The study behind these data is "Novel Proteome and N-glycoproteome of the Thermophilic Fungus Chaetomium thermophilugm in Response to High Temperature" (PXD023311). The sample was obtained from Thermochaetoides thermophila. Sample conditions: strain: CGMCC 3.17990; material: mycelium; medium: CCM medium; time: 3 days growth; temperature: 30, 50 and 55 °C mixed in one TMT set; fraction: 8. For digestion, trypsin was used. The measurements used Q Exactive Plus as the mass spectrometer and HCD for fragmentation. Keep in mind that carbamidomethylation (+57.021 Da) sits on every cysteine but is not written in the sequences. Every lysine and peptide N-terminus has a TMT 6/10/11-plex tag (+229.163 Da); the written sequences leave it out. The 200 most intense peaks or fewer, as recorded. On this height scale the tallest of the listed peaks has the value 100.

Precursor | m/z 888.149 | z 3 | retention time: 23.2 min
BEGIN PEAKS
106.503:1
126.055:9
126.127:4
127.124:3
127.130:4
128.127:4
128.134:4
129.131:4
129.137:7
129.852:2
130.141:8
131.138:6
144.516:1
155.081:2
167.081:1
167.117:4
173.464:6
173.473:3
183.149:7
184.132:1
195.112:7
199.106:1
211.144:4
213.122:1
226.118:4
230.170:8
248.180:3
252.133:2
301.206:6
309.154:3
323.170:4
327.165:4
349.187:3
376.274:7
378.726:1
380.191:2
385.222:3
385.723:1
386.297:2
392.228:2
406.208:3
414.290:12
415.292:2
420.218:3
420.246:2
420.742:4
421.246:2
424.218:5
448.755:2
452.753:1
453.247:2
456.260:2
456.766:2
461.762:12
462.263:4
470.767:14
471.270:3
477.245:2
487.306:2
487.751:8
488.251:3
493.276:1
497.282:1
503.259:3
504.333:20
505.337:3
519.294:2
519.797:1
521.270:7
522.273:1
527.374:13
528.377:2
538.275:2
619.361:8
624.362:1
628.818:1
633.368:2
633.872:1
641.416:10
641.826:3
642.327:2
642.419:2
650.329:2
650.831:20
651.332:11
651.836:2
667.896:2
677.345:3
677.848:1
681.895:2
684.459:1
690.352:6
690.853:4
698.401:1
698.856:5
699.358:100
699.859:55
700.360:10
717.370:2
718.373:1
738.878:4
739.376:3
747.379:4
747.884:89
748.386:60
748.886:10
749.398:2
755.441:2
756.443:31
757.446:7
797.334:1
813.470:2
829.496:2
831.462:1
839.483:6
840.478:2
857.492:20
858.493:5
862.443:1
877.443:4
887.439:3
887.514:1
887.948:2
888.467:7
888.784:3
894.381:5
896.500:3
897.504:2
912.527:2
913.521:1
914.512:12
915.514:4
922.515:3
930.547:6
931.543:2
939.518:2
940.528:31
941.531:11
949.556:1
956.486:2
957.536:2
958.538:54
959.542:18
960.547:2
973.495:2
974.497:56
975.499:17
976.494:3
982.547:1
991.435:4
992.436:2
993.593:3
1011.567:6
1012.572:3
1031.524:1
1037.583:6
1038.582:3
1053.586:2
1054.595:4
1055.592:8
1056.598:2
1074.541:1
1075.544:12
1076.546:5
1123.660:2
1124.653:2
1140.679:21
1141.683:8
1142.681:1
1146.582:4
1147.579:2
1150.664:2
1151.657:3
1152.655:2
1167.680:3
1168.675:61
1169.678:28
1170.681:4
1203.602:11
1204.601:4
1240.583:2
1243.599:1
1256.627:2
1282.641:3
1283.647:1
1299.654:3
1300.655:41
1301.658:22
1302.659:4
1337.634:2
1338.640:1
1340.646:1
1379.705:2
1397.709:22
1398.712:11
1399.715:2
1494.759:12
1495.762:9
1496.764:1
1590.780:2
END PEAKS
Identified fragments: 376.274 is y1, 504.333 is y2, 619.361 is y3, 877.443 is y5, 974.497 is y6, 487.751 is y6++, 1075.544 is y7, 538.275 is y7++, 1146.582 is y8, 1203.602 is y9, 1300.655 is y10, 650.831 is y10++, 1397.709 is y11, 699.358 is y11++, 1494.759 is y12, 747.884 is y12++, 301.206 is b1, 414.290 is b2, 527.374 is b3, 641.416 is b4, 756.443 is b5, 857.492 is b6, 958.538 is b7, 1055.592 is b8, 1168.675 is b9, 487.306 is y2-NH3, 956.486 is y6-H2O, 1282.641 is y10-H2O, 641.826 is y10-H2O++, 1379.705 is y11-H2O, 690.352 is y11-H2O++, 738.878 is y12-H2O++, 839.483 is b6-H2O, 940.528 is b7-H2O, 1037.583 is b8-H2O, 1150.664 is b9-H2O, 1151.657 is b9-NH3, 386.297 is a2, 829.496 is a6, 930.547 is a7, 1140.679 is a9, 155.081 is int(PG), 167.117 is int(PP-CO), 183.149 is int(PL-CO), 195.112 is int(PP), 199.106 is int(TP), 211.144 is int(PL), 226.118 is int(PGA), 252.133 is int(PPG), 323.170 is int(PPGA), 327.165 is int(PGAT), 349.187 is int(PPPG), 424.218 is int(PPGAT), 521.270 is int(PPPGAT), 230.170 is intact tag, 126.127 is reporter, 127.124 is reporter, 127.130 is reporter, 128.127 is reporter, 128.134 is reporter, 129.131 is reporter, 129.137 is reporter, 130.141 is reporter, 131.138 is reporter, 415.292 is b2 M+1, 488.251 is y6++ M+1, 505.337 is y2 M+1, 522.273 is int(PPPGAT) M+1, 528.377 is b3 M+1, 642.327 is y10-H2O++ M+1, 642.419 is b4 M+1, 651.332 is y10++ M+1, 651.836 is y10++ M+2, 690.853 is y11-H2O++ M+1, 699.859 is y11++ M+1, 700.360 is y11++ M+2, 739.376 is y12-H2O++ M+1, 748.386 is y12++ M+1, 748.886 is y12++ M+2, 757.446 is b5 M+1, 858.493 is b6 M+1, 931.543 is a7 M+1, 941.531 is b7-H2O M+1, 959.542 is b7 M+1, 960.547 is b7 M+2, 975.499 is y6 M+1, 976.494 is y6 M+2, 1038.582 is b8-H2O M+1, 1056.598 is b8 M+1, 1076.546 is y7 M+1, 1141.683 is a9 M+1, 1142.681 is a9 M+2, 1147.579 is y8 M+1, 1152.655 is b9-NH3 M+1, 1169.678 is b9 M+1, 1170.681 is b9 M+2, 1204.601 is y9 M+1, 1283.647 is y10-H2O M+1, 1301.658 is y10 M+1, 1302.659 is y10 M+2, 1398.712 is y11 M+1, 1399.715 is y11 M+2, 1495.762 is y12 M+1, 1496.764 is y12 M+2
Peptide call: AILNDTTPLPPPGATPEEDQK (0.99)
Mods: only the fixed ones
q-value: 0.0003
From protein: Acetyltransferase-like protein (CTHT_0049340, G0SB91)
Residues: 62-82
Species: Chaetomium thermophilum
Measured neutral mass: 2661.425 Da
Order not fixed by the main ion series: none